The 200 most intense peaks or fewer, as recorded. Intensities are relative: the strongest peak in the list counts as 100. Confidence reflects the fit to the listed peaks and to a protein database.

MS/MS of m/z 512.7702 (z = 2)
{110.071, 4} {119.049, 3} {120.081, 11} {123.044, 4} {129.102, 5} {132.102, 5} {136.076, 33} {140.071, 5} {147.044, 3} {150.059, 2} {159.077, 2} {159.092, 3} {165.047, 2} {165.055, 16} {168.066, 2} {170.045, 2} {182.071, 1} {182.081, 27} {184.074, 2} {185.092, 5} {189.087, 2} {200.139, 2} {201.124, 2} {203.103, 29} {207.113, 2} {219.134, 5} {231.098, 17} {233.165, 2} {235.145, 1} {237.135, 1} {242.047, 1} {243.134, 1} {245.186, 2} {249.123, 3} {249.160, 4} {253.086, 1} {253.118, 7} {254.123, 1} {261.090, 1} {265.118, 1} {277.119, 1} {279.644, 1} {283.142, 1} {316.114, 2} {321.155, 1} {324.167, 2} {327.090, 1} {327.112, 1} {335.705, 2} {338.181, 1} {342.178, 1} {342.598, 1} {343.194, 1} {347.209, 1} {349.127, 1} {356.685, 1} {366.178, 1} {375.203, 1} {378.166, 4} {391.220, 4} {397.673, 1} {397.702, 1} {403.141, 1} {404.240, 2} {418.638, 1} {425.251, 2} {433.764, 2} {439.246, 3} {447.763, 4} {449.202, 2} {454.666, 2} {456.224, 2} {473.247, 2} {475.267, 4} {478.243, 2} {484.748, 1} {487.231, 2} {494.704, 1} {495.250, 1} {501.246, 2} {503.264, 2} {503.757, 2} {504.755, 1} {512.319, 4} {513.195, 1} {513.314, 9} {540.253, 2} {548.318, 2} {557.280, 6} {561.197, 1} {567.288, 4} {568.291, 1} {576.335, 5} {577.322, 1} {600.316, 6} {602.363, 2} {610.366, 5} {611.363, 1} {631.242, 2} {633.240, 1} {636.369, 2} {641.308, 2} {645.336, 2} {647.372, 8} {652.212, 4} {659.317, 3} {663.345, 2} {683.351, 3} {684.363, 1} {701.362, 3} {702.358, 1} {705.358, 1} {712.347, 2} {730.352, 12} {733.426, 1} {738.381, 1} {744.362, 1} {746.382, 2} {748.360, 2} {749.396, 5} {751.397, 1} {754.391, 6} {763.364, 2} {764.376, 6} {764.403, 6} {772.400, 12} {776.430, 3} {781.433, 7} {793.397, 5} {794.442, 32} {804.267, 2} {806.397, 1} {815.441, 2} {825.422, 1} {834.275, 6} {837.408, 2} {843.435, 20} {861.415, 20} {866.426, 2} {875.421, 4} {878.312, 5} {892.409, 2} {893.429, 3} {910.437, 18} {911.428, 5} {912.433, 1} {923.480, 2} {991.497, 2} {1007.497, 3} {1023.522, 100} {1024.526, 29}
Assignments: 132.102: y1, 219.134: y2, 576.335: y5, 647.372: y6, 794.442: y7, 923.480: y8, 231.098: b2, 378.166: b3, 449.202: b4, 705.358: b6, 806.397: b7, 893.429: b8, 201.124: y2-H2O, 776.430: y7-H2O, 875.421: b8-H2O, 203.103: a2, 1024.526: precursor, 347.209: FAK internal, 475.267: FAKQ internal, 120.081: imm(F)
Proposed peptide: TEFAKQTSL
Confidence: confident, 99%
PTMs: none; Formula: C45H73N11O16; Monoisotopic mass: 1023.5237 Da; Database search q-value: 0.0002; From protein: TGF-beta-activated kinase 1 and MAP3K7-binding protein 1 (TAB1, Q15750); Protein positions: 315-323; Neutral mass: 1023.526 Da; Order not shown by the fragments: K5-Q6

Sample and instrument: The sample derives from Homo sapiens. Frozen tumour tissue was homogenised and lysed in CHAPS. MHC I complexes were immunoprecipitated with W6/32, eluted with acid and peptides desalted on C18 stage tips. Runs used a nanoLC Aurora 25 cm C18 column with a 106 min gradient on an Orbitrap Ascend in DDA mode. Sample conditions: material: primary tumor tissue (large intestine); clinical group: colorectal adenocarcinoma; extract: HLA class I peptides (W6/32 immunoprecipitation). No protease was added before measurement. The data come from Orbitrap Ascend.